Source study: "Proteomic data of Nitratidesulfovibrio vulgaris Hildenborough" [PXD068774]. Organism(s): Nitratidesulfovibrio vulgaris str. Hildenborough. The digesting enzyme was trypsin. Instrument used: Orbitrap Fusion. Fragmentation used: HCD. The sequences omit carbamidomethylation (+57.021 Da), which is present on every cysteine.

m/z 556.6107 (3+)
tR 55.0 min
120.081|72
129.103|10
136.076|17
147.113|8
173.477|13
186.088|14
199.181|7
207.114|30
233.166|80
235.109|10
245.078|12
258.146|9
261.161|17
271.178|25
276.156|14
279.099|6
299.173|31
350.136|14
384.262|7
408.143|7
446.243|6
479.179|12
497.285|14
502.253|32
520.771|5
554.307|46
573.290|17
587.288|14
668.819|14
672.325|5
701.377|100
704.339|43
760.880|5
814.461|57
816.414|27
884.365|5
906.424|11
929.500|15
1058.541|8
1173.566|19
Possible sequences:
1) FIAYDEIDKAPEEK (prob. 0.99)
Modified residues: none | Formula: C76H114N16O26 | Theoretical neutral mass: 1666.8090 Da | Error: +0.8 ppm | Matched intensity: 60% | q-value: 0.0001 | Source protein: Elongation factor Tu (tuf, Q727D5) | Residues: 44-57
Fragment ions: y1 at 147.113 | y2 at 276.156 | y4 at 502.253 | y5 at 573.290 | y7 at 816.414 | y8 at 929.500 | y9 at 1058.541 | y10 at 1173.566 | y10++ at 587.288 | y11++ at 668.819 | y12++ at 704.339 | y13++ at 760.880 | b2 at 261.161 | y1-H2O at 129.103 | y2-H2O at 258.146 | y9-H2O++ at 520.771 | a2 at 233.166 | int(AY-CO) at 207.114 | int(AY) at 235.109 | int(DE) at 245.078 | int(YD) at 279.099 | int(AYD) at 350.136 | int(YDE) at 408.143 | int(AYDE) at 479.179 | immonium F at 120.081 | immonium Y at 136.076